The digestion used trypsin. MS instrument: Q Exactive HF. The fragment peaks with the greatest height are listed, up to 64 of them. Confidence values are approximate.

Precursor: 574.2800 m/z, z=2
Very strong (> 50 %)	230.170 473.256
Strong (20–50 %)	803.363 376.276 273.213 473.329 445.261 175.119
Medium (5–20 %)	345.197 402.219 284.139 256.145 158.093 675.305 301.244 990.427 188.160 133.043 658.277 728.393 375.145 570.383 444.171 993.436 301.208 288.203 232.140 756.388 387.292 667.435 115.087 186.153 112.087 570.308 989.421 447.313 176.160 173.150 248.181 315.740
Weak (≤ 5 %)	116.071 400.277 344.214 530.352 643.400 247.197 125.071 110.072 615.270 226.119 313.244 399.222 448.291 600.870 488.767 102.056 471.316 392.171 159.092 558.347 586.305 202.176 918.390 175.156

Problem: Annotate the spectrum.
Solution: 175.119 is y(1) | 232.140 is y(2) | 392.171 is y(3) | 675.305 is y(5) | 803.363 is y(7) | 345.197 is b(1) | 402.219 is b(2) | 473.256 is b(3) | 570.308 is b(4) | 756.388 is b(5) | 158.093 is y(1)-17 | 375.145 is y(3)-17 | 658.277 is y(5)-17 | 445.261 is a(3) | 728.393 is a(5) | 226.119 is internal GAP | 444.171 is internal PWC(+57.02) | 112.087 is imm R-17 | 133.043 is imm C(cam) | 159.092 is imm W | 230.170 is tag ion

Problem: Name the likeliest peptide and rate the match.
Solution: (+229.16)-DGAPWC(+57.02)GR 99%

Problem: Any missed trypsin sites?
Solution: No, none.

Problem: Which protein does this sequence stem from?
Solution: LIM and cysteine-rich domains protein 1 (Lmcd1, Q8VEE1), residues 291 to 298.